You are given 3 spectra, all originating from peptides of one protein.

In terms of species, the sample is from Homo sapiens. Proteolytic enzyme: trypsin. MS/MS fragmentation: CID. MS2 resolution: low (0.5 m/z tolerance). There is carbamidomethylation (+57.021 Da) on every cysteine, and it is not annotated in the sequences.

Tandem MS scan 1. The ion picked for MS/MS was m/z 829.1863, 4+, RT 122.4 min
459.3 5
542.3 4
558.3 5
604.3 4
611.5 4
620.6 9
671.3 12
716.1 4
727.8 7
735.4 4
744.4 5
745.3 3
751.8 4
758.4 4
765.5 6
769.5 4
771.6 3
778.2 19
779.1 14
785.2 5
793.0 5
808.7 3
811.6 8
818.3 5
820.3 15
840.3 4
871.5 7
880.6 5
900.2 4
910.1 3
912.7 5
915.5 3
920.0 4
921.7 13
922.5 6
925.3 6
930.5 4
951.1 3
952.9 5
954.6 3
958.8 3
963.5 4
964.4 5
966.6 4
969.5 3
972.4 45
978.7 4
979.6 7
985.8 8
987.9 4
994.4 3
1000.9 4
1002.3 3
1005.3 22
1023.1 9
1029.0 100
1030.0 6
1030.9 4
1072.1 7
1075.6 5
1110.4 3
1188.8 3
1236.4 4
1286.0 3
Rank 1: TEAVGQVHIFFQDGMVTLTPNKGVWVNGLR
How sure: firm
Matched peaks: 459.3: y4; 744.4: y6; 620.6: y11 2+; 671.3: y12 2+; 778.2: y14 2+; 921.7: y17 2+; 1005.3: y27 3+; 880.6: b16 2+; 745.3: y6 iso1

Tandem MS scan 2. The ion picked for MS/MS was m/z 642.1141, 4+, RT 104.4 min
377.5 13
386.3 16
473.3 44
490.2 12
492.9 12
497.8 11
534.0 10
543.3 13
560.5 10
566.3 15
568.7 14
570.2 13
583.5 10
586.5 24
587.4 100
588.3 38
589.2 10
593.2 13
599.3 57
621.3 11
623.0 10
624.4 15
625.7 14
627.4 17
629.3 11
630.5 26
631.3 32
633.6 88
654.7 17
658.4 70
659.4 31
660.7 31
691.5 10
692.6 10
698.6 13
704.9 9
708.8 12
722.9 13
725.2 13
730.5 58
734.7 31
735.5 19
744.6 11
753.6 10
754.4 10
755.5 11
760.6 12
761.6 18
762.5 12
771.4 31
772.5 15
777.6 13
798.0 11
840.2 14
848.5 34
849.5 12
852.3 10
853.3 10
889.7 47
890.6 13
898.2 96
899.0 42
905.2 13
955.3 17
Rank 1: QWKVTVNGVDMKLPVVLANGQIR
How sure: firm
Matched peaks: 473.3: y4; 587.4: y5; 658.4: y6; 771.4: y7; 777.6: y14 2+; 848.5: b15 2+; 898.2: b16 2+; 599.3: b16 3+; 660.7: b18 3+; 588.3: y5 iso1; 659.4: y6 iso1; 772.5: y7 iso1

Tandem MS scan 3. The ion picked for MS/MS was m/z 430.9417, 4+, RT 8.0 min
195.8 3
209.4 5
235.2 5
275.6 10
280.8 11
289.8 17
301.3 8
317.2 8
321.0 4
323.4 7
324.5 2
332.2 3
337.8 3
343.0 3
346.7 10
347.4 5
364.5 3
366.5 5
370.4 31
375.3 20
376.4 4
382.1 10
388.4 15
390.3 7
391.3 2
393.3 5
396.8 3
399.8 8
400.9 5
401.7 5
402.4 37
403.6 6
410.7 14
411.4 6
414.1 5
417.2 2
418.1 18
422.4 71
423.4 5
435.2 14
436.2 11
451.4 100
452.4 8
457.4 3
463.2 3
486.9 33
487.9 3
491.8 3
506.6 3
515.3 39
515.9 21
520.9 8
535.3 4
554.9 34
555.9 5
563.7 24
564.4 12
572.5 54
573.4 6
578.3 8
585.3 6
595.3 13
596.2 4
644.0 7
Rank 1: RCTCNGATHQVTCR
How sure: firm
Matched peaks: 535.3: y4; 451.4: y7 2+; 486.9: y8 2+; 515.3: y9 2+; 572.5: y10 2+; 382.1: y10 3+; 418.1: b3; 578.3: b4; 289.8: b4 2+; 346.7: b5 2+; 375.3: b6 2+; 410.7: b7 2+; 520.9: b9-H2O 2+

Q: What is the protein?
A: IgGFc-binding protein (FCGBP, Q9Y6R7).